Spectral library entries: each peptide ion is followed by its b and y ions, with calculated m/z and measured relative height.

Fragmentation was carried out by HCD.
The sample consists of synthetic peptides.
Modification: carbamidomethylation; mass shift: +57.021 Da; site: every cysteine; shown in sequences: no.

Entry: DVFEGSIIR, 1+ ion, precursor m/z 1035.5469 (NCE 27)
920.520(100) <y8>
545.341(72) <y5>
175.119(37) <y1>
635.267(17) <b6>
748.351(6) <b7>
821.452(5) <y7>
548.235(5) <b5>
491.214(5) <b4>
288.203(4) <y2>
362.171(4) <b3>
861.435(4) <b8>
401.287(3) <y3>
488.319(3) <y4>
215.103(3) <b2>
674.383(3) <y6>

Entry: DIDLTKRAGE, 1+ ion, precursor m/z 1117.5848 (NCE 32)
774.447(100) <y7>
1002.558(47) <y9>
344.145(18) <b3>
842.473(11) <b7>
432.220(10) <y4>
558.277(7) <b5>
560.315(7) <y5>
661.363(7) <y6>
229.118(5) <b2>
457.229(4) <b4>
970.532(4) <b9>
889.474(3) <y8>
913.510(3) <b8>

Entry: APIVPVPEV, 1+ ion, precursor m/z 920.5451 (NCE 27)
344.182(100) <y3>
540.303(91) <y5>
577.371(77) <b6>
381.250(46) <b4>
282.181(19) <b3>
478.302(16) <b5>
639.371(10) <y6>
803.466(4) <b8>
169.097(2) <b2>
443.250(2) <y4>
849.508(1) <y8>
674.424(1) <b7>
247.129(1) <y2>
752.455(1) <y7>

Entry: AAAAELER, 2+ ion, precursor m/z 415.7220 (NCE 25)
688.362(100) <y6>
617.325(59) <y5>
143.081(59) <b2>
546.288(41) <y4>
214.119(21) <b3>
417.246(18) <y3>
344.685(13) <y6++>
759.400(11) <y7>
175.119(8) <y1>
304.162(6) <y2>
380.203(6) <y7++>
285.156(4) <b4>
309.166(2) <y5++>
414.198(1) <b5>